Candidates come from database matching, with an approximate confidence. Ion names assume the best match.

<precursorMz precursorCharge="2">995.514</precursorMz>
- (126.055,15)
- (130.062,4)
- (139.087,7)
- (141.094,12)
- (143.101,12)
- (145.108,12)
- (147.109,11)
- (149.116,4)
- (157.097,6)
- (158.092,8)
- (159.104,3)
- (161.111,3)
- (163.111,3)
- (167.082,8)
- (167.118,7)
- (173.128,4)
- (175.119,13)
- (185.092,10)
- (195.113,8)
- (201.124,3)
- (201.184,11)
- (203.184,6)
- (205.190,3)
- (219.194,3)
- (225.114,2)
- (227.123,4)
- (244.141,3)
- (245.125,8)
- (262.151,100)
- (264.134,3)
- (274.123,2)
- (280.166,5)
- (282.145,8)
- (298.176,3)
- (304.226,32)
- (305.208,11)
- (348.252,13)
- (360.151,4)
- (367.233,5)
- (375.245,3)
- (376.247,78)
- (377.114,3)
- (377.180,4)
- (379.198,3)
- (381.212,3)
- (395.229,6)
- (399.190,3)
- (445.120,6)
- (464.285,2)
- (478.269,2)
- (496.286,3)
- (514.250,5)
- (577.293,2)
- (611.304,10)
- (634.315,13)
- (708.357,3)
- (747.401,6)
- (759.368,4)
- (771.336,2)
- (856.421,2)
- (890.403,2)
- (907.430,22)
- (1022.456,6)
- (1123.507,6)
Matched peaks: y(1) +R (175.119); y(2) +S (262.151); y(3) +D (377.180); y(5) +TV (577.293); y(6) +G (634.315); y(7) +I (747.401); y(8) +C(+57.02) (907.430); y(9) +D (1022.456); y(10) +T (1123.507); y(14)²⁺ (759.368); b(1) +(+304.21)-A (376.247); y(1)-NH3 (158.092); y(2)-H2O (244.141); y(2)-NH3 (245.125); y(3)-NH3 (360.151); y(8)-NH3 (890.403); a(1) (348.252); int(PS-CO) (157.097); int(PS-H2O) (167.082); int(PP-CO) (167.118); int(SL-CO) (173.128); int(PS) (185.092); int(PP) (195.113); int(SL) (201.124); int(PPS-H2O) (264.134); int(C(+57.02)I) (274.123); int(PSL-H2O) (280.166); int(PPS) (282.145); int(PSL) (298.176); int(TDC(+57.02)) (377.114); int(PPPS) (379.198); int(PPSL) (395.229); int(PSLTD) (514.250); int(PPSLTD) (611.304); cleaved tag (305.208)
Peptide: (+304.21)-APPPSLTDC(+57.02)IGTVDSR
Est. probability: 99%
Next best: none
Modifications: an iTRAQ 8-plex tag on the N-terminus and carbamidomethylation on C9
Molecular formula: C77[13C]7H140N23[15N]O29S
Calculated monoisotopic mass: 1989.0144 Da
Matched intensity: 68%
Backbone bonds with an ion: 11 of 15
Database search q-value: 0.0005
Protein match: Charged multivesicular body protein 5 (Chmp5, Q4QQV8)
Order not shown by the fragments: P3-L6, T12-V13

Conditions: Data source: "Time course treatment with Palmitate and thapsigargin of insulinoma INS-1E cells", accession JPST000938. Taxon: Rattus rattus. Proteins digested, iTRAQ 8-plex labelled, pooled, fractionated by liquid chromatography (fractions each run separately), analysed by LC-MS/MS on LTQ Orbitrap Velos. Sample details: material: INS-1E insulinoma cells; strain: INS-1E. Enzyme: trypsin. For these measurements the instrument was LTQ Orbitrap Velos and fragmentation was done by HCD.